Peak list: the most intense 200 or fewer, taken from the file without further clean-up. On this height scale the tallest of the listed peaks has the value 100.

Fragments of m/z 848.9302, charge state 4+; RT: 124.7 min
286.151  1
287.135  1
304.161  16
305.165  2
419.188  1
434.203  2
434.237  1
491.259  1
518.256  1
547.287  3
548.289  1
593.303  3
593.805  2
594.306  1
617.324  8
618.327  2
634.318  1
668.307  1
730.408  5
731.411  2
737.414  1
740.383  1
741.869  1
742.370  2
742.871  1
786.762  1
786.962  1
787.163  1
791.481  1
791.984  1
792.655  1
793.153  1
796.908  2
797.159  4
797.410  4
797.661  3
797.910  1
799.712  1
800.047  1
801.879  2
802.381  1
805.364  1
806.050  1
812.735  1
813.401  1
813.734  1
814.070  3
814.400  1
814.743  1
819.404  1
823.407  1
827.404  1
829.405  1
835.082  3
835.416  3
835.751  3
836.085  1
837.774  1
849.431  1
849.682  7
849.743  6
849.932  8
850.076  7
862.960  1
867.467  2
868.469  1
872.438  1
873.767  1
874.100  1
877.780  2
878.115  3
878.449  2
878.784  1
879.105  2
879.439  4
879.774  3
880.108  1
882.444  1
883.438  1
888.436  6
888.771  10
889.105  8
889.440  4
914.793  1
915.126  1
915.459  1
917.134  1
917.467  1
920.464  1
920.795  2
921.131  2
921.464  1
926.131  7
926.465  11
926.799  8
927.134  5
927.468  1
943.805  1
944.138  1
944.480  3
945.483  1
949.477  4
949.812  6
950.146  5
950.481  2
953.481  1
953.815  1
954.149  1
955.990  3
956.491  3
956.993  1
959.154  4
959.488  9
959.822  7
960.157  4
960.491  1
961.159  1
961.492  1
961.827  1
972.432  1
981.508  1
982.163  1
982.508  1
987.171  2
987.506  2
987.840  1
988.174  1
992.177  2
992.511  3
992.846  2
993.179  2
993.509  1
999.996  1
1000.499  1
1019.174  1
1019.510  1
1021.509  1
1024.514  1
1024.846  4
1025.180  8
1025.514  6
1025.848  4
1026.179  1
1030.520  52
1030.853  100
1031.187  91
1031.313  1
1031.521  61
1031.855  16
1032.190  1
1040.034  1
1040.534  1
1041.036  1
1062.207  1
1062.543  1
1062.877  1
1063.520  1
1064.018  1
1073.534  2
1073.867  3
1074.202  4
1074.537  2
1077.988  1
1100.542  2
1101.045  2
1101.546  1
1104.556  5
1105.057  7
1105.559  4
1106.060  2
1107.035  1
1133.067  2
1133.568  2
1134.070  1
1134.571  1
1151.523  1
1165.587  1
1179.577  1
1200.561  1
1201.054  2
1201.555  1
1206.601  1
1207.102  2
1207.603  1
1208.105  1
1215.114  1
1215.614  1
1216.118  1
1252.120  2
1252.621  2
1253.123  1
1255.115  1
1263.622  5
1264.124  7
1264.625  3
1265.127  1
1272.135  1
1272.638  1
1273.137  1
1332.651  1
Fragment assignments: 304.16 y2, 419.19 y3, 518.26 y4, 617.32 y5, 730.41 y6, 867.47 y7, 434.24 y7^2, 981.51 y8, 491.26 y8^2, 593.30 y10^2, 741.87 y13^2, 1252.12 y22^2, 835.08 y22^3, 877.78 y23^3, 920.46 y24^3, 949.48 y25^3, 987.17 y26^3, 1062.21 y28^3, 796.91 y28^4, 434.20 b4, 547.29 b5, 634.32 b6, 862.96 b15^2, 955.99 b17^2, 1040.03 b19^2, 1104.56 b20^2, 1133.07 b21^2, 1206.60 b22^2, 1263.62 b23^2, 888.44 b24^3, 926.13 b25^3, 959.15 b26^3, 992.18 b27^3, 1030.52 b28^3, 1073.53 b29^3, 286.15 y2-H2O, 287.14 y2-NH3, 1255.12 b23-NH3^2, 305.17 y2 iso1, 548.29 b5 iso1, 593.81 y10^2 iso1, 594.31 y10^2 iso2, 618.33 y5 iso1, 731.41 y6 iso1, 742.37 y13^2 iso1, 742.87 y13^2 iso2, 797.16 y28^4 iso1, 797.41 y28^4 iso2, 797.66 y28^4 iso3, 835.42 y22^3 iso1, 835.75 y22^3 iso2, 836.09 y22^3 iso3, 868.47 y7 iso1, 878.12 y23^3 iso1, 878.45 y23^3 iso2, 878.78 y23^3 iso3, 888.77 b24^3 iso1, 889.11 b24^3 iso2, 889.44 b24^3 iso3, 920.80 y24^3 iso1, 921.13 y24^3 iso2, 921.46 y24^3 iso3, 926.47 b25^3 iso1, 926.80 b25^3 iso2, 927.13 b25^3 iso3, 949.81 y25^3 iso1, 950.15 y25^3 iso2, 950.48 y25^3 iso3, 956.49 b17^2 iso1, 956.99 b17^2 iso2, 959.49 b26^3 iso1, 959.82 b26^3 iso2, 960.16 b26^3 iso3, 982.51 y8 iso1, 987.51 y26^3 iso1, 987.84 y26^3 iso2, 988.17 y26^3 iso3, 992.51 b27^3 iso1, 992.85 b27^3 iso2, 993.18 b27^3 iso3, 1030.85 b28^3 iso1, 1031.19 b28^3 iso2, 1031.52 b28^3 iso3, 1040.53 b19^2 iso1, 1041.04 b19^2 iso2, 1062.54 y28^3 iso1, 1062.88 y28^3 iso2, 1073.87 b29^3 iso1, 1074.20 b29^3 iso2, 1074.54 b29^3 iso3, 1105.06 b20^2 iso1, 1105.56 b20^2 iso2, 1106.06 b20^2 iso3, 1133.57 b21^2 iso1, 1134.07 b21^2 iso2, 1134.57 b21^2 iso3, 1207.10 b22^2 iso1, 1207.60 b22^2 iso2, 1208.11 b22^2 iso3, 1252.62 y22^2 iso1, 1253.12 y22^2 iso2, 1264.12 b23^2 iso1, 1264.63 b23^2 iso2, 1265.13 b23^2 iso3
Leading candidate: [-17.0265]-QPPQLSQKPSFVTFRGEPAEGFNHLVVDER [99%]
PTMs: cyclisation to pyroglutamate on the N-terminus | Molecular formula: C153H230N42O46 | Mass error: -1.0 ppm | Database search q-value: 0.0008 | Taxon: Mus musculus | Order not fixed by the main ion series: Q1-P2, P3-Q4, P9-R15, G16-E17, P18-A19

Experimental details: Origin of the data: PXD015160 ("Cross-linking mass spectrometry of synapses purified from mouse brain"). The sample originates from Mus musculus. Sample conditions: material: hippocampal synaptosomes; treatment: DSSO cross-linking. Digestion protease: trypsin. Tandem mass spectra were obtained on LTQ Orbitrap by means of CID fragmentation.